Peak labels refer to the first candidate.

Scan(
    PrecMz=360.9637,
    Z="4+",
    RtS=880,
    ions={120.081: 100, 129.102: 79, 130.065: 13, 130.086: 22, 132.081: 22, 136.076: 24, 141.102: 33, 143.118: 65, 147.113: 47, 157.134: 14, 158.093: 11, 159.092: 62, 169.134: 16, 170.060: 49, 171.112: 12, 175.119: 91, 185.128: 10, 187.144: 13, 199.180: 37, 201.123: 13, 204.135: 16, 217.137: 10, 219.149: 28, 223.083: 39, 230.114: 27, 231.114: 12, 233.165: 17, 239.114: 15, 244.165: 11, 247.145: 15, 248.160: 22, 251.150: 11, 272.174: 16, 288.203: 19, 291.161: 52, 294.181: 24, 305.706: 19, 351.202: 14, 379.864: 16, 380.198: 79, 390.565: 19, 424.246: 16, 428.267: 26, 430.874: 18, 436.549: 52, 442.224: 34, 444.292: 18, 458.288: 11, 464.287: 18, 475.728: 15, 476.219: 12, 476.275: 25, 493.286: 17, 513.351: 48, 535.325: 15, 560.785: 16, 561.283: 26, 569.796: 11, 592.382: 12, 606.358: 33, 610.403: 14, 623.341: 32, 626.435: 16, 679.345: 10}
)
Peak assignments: 147.113 is y(1); 204.135 is y(2); 351.202 is y(3); 464.287 is y(4); 592.382 is y(5); 390.565 is y(10)^3+; 424.246 is y(11)^3+; 171.112 is b(2); 129.102 is y(1)-H2O; 130.086 is y(1)-NH3; 143.118 is a(2); 244.165 is a(3); 120.081 is imm. F
Candidates, best first: {"AVTHLNNVKLFGK": "99%"}
Modifications: none
Theoretical neutral mass: 1439.8249 Da
Organism: Mus musculus
Order not fixed by the main ion series: A1-V2, H4-V8

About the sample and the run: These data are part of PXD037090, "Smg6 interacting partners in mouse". The biological material was derived from Mus musculus. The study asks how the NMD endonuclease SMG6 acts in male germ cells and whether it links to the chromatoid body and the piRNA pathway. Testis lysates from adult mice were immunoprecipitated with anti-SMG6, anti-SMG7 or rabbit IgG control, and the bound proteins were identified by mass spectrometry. Sample details: material: chromatoid body from testis; genotype: control (Smg6 floxed, Ngn3-Cre negative); extract: DDX4 immunoprecipitation (chromatoid body isolation). Protease: trypsin. Acquisition details: instrument LTQ Orbitrap Elite, fragmentation HCD.